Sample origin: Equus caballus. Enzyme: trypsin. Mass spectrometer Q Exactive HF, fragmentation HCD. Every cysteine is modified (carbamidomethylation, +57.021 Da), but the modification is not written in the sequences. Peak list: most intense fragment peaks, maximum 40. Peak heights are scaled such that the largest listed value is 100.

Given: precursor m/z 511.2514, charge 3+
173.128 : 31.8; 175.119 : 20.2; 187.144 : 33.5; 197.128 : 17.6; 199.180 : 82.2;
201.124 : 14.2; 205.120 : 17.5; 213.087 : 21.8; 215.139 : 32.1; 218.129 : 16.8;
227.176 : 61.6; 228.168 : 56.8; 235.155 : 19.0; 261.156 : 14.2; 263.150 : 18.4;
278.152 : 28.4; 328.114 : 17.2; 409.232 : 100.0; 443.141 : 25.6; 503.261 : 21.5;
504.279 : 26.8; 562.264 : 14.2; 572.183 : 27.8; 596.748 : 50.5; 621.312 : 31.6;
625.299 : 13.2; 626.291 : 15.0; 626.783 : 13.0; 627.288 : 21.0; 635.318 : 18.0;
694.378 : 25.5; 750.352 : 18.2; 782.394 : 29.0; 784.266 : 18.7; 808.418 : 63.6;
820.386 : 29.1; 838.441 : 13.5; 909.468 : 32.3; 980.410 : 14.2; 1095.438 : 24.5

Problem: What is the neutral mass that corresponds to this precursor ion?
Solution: The value is 1530.732 Da, the product of (m/z − 1.00728) and 3.

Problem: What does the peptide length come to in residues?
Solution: The peptide has 13 residues.

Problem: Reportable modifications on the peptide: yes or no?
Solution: No, none.

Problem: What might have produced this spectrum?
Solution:
1. IILPDDDEPDPHR, 99%

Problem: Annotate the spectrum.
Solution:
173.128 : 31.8 [n/a]; 175.119 : 20.2 [y1]; 187.144 : 33.5 [n/a]; 197.128 : 17.6 [n/a]; 199.180 : 82.2 [a2];
201.124 : 14.2 [n/a]; 205.120 : 17.5 [y3^2+]; 213.087 : 21.8 [n/a]; 215.139 : 32.1 [n/a]; 218.129 : 16.8 [n/a];
227.176 : 61.6 [b2]; 228.168 : 56.8 [n/a]; 235.155 : 19.0 [n/a]; 261.156 : 14.2 [n/a]; 263.150 : 18.4 [n/a];
278.152 : 28.4 [n/a]; 328.114 : 17.2 [PDD internal]; 409.232 : 100.0 [y3]; 443.141 : 25.6 [PDDD internal]; 503.261 : 21.5 [n/a];
504.279 : 26.8 [n/a]; 562.264 : 14.2 [n/a]; 572.183 : 27.8 [PDDDE internal]; 596.748 : 50.5 [y10^2+]; 621.312 : 31.6 [y5];
625.299 : 13.2 [n/a]; 626.291 : 15.0 [n/a]; 626.783 : 13.0 [n/a]; 627.288 : 21.0 [n/a]; 635.318 : 18.0 [n/a];
694.378 : 25.5 [n/a]; 750.352 : 18.2 [y6]; 782.394 : 29.0 [b7]; 784.266 : 18.7 [n/a]; 808.418 : 63.6 [n/a];
820.386 : 29.1 [n/a]; 838.441 : 13.5 [n/a]; 909.468 : 32.3 [n/a]; 980.410 : 14.2 [y8]; 1095.438 : 24.5 [y9]

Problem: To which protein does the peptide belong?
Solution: Dynein axonemal heavy chain 8 (DNAH8, F6XL90), residues 84 to 96.

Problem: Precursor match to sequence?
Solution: The m/z calculates to 511.2511, so the error is +0.6 ppm.

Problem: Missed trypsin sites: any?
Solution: None.